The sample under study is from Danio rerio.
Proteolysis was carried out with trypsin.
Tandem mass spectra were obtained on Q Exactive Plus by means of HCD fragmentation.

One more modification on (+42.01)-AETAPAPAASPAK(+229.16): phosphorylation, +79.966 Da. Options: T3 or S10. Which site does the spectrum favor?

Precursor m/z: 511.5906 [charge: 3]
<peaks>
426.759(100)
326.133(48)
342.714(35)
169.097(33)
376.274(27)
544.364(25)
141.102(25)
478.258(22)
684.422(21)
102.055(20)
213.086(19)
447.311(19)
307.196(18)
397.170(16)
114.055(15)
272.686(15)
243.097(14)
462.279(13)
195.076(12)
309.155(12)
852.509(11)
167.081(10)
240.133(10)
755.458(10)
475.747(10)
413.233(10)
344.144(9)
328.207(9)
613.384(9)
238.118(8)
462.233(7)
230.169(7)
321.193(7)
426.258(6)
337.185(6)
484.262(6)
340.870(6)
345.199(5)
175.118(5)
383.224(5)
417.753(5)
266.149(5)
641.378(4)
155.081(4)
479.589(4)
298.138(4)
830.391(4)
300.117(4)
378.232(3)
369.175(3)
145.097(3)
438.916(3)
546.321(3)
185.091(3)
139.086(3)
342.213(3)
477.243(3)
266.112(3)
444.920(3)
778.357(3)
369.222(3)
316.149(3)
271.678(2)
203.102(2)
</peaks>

The ions b3 at 344.144 and y7^2 at 475.747 fit S10 and not T3. The site is S10, and the peptide is written (+42.01)-AETAPAPAAS(+79.97)PAK(+229.16).

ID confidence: 0.99
Annotation:
102.055,imm(E)
114.055,b1
141.102,internal AP-CO
169.097,internal AP
230.169,intact tag
240.133,internal APA
243.097,b2
266.149,internal PAP
272.686,y3^2
307.196,y4-H3PO4^2
316.149,a3
326.133,b3-H2O
337.185,internal APAP
342.714,y5-H3PO4^2
344.144,b3
376.274,y1
378.232,y6-H3PO4^2
397.170,b4-H2O
426.759,y7-H3PO4^2
447.311,y2
462.279,y8-H3PO4^2
475.747,y7^2
544.364,y3
546.321,y10-H3PO4^2
613.384,y4-H3PO4
684.422,y5-H3PO4
755.458,y6-H3PO4
852.509,y7-H3PO4